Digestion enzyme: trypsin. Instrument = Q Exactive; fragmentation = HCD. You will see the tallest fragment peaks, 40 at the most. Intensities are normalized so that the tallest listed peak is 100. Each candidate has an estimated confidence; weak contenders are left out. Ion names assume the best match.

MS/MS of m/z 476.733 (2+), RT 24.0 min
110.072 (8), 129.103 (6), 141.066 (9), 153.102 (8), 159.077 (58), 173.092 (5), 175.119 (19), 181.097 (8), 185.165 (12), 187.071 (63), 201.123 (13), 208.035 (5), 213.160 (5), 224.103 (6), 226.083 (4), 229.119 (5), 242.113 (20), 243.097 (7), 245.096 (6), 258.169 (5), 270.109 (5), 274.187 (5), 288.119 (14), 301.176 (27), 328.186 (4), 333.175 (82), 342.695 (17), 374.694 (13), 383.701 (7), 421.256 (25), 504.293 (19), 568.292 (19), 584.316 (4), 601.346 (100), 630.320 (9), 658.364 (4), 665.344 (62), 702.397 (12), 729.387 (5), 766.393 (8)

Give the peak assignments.
159.08: a2
173.09: internal AT
175.12: y1
187.07: b2
245.10: internal PM[+15.9949]
270.11: b3-H2O
274.19: y2
288.12: b3
301.18: y5-CH4SO++
333.18: y5++
374.69: y6-H2O++
383.70: y6++
421.26: y3
504.29: y4-CH4SO
568.29: y4
601.35: y5-CH4SO
665.34: y5
702.40: y6-CH4SO
766.39: y6

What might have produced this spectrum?
DATPM[+15.9949]FVR [99%]

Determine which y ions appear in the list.
y1, y2, y3, y4, y5 and y6.

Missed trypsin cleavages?
No missed sites.